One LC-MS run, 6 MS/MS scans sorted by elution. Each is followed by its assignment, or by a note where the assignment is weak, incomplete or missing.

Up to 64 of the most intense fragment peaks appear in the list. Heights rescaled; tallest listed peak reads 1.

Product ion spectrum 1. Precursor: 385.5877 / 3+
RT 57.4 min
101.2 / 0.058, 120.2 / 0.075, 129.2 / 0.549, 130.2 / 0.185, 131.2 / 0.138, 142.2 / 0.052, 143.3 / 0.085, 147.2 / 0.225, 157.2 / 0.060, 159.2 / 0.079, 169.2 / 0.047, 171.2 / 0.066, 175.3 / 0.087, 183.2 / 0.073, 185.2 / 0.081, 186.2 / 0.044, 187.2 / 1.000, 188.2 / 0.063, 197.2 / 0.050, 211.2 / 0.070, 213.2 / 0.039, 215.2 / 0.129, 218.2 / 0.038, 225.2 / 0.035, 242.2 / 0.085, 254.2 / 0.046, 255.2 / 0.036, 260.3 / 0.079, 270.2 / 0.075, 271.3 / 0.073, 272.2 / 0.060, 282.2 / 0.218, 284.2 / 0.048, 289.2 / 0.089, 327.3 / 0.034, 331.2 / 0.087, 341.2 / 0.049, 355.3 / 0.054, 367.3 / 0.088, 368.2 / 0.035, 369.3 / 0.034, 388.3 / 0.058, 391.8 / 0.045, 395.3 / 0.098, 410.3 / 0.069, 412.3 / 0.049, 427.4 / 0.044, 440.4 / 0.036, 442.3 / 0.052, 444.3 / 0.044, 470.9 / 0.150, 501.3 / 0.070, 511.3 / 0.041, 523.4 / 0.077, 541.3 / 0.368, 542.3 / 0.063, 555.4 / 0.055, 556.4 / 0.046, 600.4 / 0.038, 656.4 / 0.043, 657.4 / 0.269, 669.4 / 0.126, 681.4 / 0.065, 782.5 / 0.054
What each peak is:
y1 +K: 147.2
y2 +L: 260.3
y3 +A: 331.2
y4 +L: 444.3
y5 +P: 541.3
y6 +K: 669.4
y7 +L: 782.5
y7²⁺: 391.8
y9²⁺ +SA: 470.9
b2 +TL: 215.2
y1-H2O: 129.2
y2-H2O: 242.2
b3-H2O: 284.2
a2: 187.2
y5 isotope: 542.3
Best hit: TLSALKPLALK
Posterior probability: 99%
Neutral mass: 1153.741 Da

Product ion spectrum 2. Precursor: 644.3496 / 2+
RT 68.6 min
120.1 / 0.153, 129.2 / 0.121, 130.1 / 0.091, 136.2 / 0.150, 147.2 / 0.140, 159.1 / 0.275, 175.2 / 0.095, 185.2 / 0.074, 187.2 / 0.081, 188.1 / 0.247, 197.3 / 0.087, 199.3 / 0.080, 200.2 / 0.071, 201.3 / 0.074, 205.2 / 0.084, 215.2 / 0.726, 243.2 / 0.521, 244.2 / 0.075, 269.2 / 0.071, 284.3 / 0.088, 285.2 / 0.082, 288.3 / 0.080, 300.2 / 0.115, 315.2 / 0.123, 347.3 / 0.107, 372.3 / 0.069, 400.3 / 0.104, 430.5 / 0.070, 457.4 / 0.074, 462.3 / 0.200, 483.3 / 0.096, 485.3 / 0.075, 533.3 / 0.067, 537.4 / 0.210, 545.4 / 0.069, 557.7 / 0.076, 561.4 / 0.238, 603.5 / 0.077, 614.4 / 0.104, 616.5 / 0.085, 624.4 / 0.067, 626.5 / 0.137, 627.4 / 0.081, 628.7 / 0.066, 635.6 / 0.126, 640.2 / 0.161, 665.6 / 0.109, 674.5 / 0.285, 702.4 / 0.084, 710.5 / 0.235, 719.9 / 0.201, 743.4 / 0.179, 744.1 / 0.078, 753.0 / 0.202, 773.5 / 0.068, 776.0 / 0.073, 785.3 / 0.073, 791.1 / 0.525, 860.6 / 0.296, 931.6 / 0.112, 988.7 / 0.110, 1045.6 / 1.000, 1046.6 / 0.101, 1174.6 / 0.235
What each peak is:
y1 +K: 147.2
y3 +TV: 347.3
y4 +D: 462.3
y5 +V: 561.4
y6 +L: 674.5
y7 +W: 860.6
y8 +A: 931.6
y9 +G: 988.7
y10 +G: 1045.6
y11 +E: 1174.6
b2 +IE: 243.2
b3 +G: 300.2
b6 +GAW: 614.4
y1-H2O: 129.2
y8-H2O²⁺: 457.4
a2: 215.2
a5: 400.3
precursor-H2O²⁺: 635.6
imm W: 159.1
y10 isotope: 1046.6
Best hit: IEGGAWLVDTVK
Posterior probability: 99%
Neutral mass: 1286.685 Da

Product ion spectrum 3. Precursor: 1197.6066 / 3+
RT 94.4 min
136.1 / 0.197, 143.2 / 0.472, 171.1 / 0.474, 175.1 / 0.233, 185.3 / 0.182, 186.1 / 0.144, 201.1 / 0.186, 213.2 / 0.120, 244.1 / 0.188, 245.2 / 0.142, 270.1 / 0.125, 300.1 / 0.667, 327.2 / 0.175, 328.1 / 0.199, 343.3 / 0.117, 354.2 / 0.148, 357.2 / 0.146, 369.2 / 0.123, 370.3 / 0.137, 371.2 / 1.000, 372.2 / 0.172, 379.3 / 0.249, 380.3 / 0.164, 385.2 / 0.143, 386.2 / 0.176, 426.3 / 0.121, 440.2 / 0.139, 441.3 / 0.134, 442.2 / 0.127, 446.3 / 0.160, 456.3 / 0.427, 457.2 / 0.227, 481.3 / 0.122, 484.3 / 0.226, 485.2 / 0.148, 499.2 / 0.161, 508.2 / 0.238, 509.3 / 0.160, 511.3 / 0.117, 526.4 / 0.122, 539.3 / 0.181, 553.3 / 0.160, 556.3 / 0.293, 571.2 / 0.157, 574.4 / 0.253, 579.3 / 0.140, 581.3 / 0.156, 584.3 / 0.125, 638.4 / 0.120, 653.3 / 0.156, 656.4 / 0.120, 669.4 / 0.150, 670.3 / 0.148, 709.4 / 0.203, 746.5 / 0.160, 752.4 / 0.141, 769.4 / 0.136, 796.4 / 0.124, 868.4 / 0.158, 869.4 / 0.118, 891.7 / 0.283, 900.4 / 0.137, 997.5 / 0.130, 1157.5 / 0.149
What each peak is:
y4: 446.3
y5 +K: 574.4
y7 +GD: 746.5
y15²⁺: 769.4
y17²⁺ +PF: 891.7
b2 +AV: 171.1
b3 +E: 300.1
b4 +A: 371.2
b5 +I: 484.3
b7 +NA: 669.4
b6-NH3: 581.3
a2: 143.2
a5: 456.3
b8-NH3 or y20³⁺: 709.4
imm Y: 136.1
Best hit: AVEAINAGQEAVVVLDQTPFYAESGGQVGDKGELK selected as M+1
Posterior probability: 65%
Not ruled out: AVEAIDAGQEAVVVLDQTPFYAESGGQVGDKGELK, probability 20%
More than one peptide fits the precursor and some of the fragments.
Neutral mass: 3589.798 Da (M+1 peak)

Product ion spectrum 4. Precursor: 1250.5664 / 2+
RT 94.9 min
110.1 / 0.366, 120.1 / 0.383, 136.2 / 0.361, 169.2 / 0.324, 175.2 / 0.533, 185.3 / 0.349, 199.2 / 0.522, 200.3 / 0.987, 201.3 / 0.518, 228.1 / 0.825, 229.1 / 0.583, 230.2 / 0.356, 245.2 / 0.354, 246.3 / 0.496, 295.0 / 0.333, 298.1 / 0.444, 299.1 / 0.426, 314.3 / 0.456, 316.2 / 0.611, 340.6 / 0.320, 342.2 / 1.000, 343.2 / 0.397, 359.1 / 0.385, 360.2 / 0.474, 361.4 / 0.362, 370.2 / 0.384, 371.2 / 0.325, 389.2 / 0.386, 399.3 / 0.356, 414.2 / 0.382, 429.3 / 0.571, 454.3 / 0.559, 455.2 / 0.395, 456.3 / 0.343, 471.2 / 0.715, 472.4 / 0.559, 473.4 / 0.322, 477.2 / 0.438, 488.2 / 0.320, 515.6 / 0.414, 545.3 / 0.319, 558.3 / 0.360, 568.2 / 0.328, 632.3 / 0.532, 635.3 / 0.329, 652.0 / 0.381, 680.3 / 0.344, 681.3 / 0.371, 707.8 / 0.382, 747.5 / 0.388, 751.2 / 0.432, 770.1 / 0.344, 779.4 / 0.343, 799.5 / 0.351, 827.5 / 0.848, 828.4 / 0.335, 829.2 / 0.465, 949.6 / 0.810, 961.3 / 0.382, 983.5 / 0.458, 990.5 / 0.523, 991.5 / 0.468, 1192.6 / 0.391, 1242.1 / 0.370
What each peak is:
y2 +NL: 246.3
b2 +NL: 228.1
b4 +SV: 414.2
b6 +EH: 680.3
b7 +F: 827.5
b8 +Y: 990.5
b10 +SD: 1192.6
a2: 200.3
imm H: 110.1
imm F: 120.1
imm Y: 136.2
b7 isotope: 828.4
Best hit: NLSVEHFYSDAFTASNNIEDNL
Posterior probability: 90%
Neutral mass: 2499.118 Da

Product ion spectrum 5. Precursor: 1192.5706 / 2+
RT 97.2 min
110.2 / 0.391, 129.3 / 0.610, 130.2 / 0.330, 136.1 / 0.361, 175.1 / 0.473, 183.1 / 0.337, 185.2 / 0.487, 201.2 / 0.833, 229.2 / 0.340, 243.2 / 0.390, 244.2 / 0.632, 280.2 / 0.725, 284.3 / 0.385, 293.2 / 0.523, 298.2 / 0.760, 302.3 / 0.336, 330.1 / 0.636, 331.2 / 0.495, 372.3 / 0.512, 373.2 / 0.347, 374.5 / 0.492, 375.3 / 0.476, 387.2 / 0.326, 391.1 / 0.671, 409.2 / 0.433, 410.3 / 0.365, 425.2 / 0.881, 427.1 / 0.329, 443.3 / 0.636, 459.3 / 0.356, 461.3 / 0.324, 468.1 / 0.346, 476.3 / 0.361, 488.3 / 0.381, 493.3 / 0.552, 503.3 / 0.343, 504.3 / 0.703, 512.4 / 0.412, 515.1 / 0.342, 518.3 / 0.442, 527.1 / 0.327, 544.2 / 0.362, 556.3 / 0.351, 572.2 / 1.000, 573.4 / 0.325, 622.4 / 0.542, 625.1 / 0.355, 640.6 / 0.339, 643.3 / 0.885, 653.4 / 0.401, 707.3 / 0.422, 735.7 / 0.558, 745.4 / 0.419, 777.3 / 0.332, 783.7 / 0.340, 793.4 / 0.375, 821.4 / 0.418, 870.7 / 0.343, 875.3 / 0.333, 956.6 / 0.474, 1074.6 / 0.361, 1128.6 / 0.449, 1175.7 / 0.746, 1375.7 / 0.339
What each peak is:
y1 +R: 175.1
y4 +IEA: 488.3
y7 +M[Oxidation]DA: 821.4
b2 +EI: 243.2
b3 +E: 372.3
b4 +A: 443.3
b5 +E: 572.2
b4-H2O: 425.2
imm Y: 136.1
b5 isotope: 573.4
Best hit: EIEAEYPISITGM[Oxidation]LM[Oxidation]DAIEAR
Posterior probability: 99%
Neutral mass: 2383.127 Da

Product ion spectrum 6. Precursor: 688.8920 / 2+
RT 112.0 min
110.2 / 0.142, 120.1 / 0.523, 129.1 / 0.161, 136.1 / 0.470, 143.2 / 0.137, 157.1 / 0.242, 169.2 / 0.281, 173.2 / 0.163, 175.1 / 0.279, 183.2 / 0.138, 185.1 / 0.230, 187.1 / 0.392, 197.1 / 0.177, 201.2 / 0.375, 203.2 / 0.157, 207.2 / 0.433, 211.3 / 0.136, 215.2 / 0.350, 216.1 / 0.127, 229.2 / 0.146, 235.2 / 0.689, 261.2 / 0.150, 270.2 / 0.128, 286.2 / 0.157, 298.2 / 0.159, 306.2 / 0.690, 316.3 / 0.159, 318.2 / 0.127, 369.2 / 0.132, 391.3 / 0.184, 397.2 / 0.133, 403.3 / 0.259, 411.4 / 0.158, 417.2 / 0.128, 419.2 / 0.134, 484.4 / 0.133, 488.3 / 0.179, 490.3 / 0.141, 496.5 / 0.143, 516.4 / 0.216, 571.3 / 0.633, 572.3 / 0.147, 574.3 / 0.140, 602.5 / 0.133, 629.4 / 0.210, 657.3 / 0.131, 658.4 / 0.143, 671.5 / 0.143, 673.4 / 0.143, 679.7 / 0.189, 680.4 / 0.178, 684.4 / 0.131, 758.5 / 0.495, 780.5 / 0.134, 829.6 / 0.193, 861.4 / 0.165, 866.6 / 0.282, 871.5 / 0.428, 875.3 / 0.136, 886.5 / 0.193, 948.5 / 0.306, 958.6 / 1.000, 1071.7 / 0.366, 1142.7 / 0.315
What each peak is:
y1 +R: 175.1
y3 +VE: 403.3
y4 +L: 516.4
y5 +L: 629.4
y6 +E: 758.5
y7 +I: 871.5
y8 +S: 958.6
y9 +L: 1071.7
y10 +A: 1142.7
b2 +AY: 235.2
b3 +A: 306.2
b4 +L: 419.2
b8: 861.4
y1-H2O: 157.1
y2-H2O: 286.2
b5-H2O: 488.3
a2: 207.2
a4: 391.3
imm Y: 136.1
Best hit: AYALSIELLVER
Posterior probability: 99%
Neutral mass: 1375.769 Da

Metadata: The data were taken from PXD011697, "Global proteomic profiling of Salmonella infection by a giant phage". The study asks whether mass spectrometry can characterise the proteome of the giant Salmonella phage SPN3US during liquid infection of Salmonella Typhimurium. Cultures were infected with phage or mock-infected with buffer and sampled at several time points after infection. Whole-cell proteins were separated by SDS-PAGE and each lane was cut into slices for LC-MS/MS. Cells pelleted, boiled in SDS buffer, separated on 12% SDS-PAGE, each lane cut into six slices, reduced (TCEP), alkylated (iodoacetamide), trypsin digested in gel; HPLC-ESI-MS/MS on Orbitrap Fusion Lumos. Recorded for this sample: organism: Salmonella enterica serovar Typhimurium; material: cells; medium: M9CA medium with glucose. Digestion of the proteins employed trypsin. MS used: Orbitrap Fusion Lumos. MS2 resolution: low (0.5 m/z tolerance).